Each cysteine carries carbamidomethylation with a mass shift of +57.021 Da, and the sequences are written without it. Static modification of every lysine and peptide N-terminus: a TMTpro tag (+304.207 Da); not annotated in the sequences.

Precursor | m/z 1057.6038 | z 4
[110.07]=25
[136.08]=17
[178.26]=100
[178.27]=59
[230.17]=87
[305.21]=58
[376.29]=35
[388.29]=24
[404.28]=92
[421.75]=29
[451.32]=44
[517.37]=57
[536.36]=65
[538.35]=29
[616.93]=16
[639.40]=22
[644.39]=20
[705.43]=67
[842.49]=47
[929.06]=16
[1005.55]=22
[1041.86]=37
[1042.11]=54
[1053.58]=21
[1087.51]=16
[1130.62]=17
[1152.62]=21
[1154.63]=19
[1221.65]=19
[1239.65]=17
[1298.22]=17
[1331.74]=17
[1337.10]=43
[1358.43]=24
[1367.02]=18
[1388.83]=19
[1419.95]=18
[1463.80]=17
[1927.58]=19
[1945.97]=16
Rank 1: VIGMHYFSPVDKM(ox)QLLEIITTDKTSK - 99%
Modifications: oxidation on M13; Elemental formula: C167[13C]28H320N36[15N]8O53S2; Precursor mass error: +0.5 ppm; Backbone bonds with an ion: 14 of 25; Protein: Trifunctional enzyme subunit alpha, mitochondrial (Hadha, Q8BMS1); Location: 494-519; Species: Mus musculus; Neutral mass: 4226.386 Da; Order taken from the database: G3-M4, P9-L15, L16-I19, T21-D22
Fragment annotation:
404.28: b1
705.43: b4
536.36: y4++
305.21: cleaved tag
517.37: b2
842.49: b5
451.32: y1
376.29: a1
421.75: b5++
538.35: y2
110.07: immonium H
1005.55: b6
639.40: y3
1152.62: b7
644.39: y6++
1221.65: b8-H2O
1388.83: y7
136.08: immonium Y
1239.65: b8
929.06: y11++

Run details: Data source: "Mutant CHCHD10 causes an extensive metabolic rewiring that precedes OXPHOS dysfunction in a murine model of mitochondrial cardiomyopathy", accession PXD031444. Organism(s): Mus musculus. Recorded for this sample: material: heart. Enzyme: trypsin. Spectra were acquired by HCD fragmentation; the instrument was Orbitrap Fusion Lumos.